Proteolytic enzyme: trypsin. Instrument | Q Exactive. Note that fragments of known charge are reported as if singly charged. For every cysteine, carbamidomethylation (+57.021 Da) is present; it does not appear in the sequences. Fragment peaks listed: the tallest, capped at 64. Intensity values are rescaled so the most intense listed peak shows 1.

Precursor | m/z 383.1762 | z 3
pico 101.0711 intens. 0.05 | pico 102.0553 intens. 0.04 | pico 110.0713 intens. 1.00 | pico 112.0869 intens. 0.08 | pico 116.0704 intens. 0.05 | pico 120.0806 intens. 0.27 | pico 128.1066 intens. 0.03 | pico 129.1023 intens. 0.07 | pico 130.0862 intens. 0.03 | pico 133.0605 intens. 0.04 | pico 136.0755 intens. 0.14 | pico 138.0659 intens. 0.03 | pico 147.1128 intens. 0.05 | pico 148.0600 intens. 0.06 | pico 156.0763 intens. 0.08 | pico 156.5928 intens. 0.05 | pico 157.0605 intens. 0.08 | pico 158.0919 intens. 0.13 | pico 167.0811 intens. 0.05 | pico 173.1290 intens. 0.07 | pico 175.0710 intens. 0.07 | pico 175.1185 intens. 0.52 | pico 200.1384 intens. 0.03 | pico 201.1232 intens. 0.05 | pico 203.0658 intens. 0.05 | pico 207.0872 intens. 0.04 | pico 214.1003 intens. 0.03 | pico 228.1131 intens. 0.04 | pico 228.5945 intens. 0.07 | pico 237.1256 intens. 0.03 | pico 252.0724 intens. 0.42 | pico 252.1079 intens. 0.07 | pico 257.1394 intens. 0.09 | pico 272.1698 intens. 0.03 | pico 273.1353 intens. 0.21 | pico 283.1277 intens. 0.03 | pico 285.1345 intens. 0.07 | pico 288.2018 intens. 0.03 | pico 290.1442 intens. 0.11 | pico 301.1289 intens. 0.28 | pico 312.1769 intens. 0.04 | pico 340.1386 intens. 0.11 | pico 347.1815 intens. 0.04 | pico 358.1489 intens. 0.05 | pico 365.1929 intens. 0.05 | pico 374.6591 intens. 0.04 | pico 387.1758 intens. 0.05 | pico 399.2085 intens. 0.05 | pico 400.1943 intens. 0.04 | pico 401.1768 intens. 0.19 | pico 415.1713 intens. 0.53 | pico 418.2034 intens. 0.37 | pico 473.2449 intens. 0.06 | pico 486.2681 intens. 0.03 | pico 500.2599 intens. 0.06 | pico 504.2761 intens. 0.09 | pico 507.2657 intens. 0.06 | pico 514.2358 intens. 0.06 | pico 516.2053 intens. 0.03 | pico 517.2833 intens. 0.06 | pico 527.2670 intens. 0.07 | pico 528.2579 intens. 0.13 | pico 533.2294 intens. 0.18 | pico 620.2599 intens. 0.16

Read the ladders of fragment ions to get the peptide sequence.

The uncharged mass of the precursor at m/z 383.1762 (3+) is 1146.507 Da.

y ions in order from the C-terminus, measured from water plus a proton (19.018):
y1 175.1185: +156.1007 = R
y2 290.1442: +115.0257 = D
y3 418.2034: +128.0592 = Q
y4 533.2294: +115.0260 = D
y5 620.2599: +87.0305 = S
Step from the last y ion to MH+: 527.25 = a stretch that the mass alone does not identify

b series, N-terminal residue first, counted from a proton (1.007):
b2 301.1289: +300.1216 = a gap that fits H + Y, or N + W (order open)
b3 358.1489: +57.0200 = G
b4 415.1713: +57.0224 = G
b5 528.2579: +113.0866 = L/I

That gives <300.1216>GGLSDQDR; these steps do not settle the rest. Any L could be I.

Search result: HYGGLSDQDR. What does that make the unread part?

300.1216: HY, 300.122 by calculation
Calculated mass 1146.505 Da; observed 1146.507 Da.

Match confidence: almost certain
Labelled peaks:
* 101.0711 = immonium Q
* 110.0713 = immonium H
* 112.0869 = immonium R-NH3
* 136.0755 = immonium Y
* 158.0919 = y1-NH3+
* 173.1290 = int LS-CO
* 175.0710 = int SD-CO
* 175.1185 = y1+
* 201.1232 = int LS
* 203.0658 = int SD
* 273.1353 = a2+
* 290.1442 = y2+
* 301.1289 = b2+
* 340.1386 = b3-H2O+
* 358.1489 = b3+
* 387.1758 = y7-NH3++
* 400.1943 = y3-H2O+
* 401.1768 = y3-NH3+
* 415.1713 = b4+
* 418.2034 = y3+
* 500.2599 = a5+
* 516.2053 = y4-NH3+
* 528.2579 = b5+
* 533.2294 = y4+
* 620.2599 = y5+